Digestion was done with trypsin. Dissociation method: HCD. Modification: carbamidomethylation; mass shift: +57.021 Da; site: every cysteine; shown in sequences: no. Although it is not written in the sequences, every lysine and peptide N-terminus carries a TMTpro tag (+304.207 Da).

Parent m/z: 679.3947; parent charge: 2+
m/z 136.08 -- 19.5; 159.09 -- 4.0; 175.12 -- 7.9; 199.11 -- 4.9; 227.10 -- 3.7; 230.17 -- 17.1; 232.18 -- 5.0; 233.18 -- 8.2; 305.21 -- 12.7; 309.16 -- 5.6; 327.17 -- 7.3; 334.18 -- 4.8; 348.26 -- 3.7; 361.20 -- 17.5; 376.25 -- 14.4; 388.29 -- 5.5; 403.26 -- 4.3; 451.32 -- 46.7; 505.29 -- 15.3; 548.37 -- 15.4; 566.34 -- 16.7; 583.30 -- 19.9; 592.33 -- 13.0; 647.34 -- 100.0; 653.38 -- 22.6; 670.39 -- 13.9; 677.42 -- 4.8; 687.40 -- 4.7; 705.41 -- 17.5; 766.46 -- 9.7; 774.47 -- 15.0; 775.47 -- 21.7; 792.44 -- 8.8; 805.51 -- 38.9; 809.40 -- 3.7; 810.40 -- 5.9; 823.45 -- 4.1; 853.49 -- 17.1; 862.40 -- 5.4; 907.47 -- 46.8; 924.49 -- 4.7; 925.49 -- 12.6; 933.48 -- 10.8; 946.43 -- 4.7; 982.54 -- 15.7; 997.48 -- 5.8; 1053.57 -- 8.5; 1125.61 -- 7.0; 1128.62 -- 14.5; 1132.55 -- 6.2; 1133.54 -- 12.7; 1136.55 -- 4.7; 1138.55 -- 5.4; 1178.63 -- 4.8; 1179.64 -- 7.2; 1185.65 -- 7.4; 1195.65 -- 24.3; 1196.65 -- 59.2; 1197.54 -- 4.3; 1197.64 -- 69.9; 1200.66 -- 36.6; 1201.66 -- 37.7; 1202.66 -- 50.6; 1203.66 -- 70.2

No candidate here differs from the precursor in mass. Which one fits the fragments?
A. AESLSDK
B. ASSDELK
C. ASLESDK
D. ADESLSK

Option A. For the b and y ions, the match counts are 12 for A, 4 for B, 8 for C and 4 for D.

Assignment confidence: 99%
Peak identities:
907.47 → b6
451.32 → y1
653.38 → y3
705.41 → b4
853.49 → y5
566.34 → y2
982.54 → y6
505.29 → b2
376.25 → b1
670.39 → precursor-H2O(2+)
592.33 → b3
305.21 → whole tag
766.46 → y4
792.44 → b5
677.42 → a4
687.40 → b4-H2O
348.26 → a1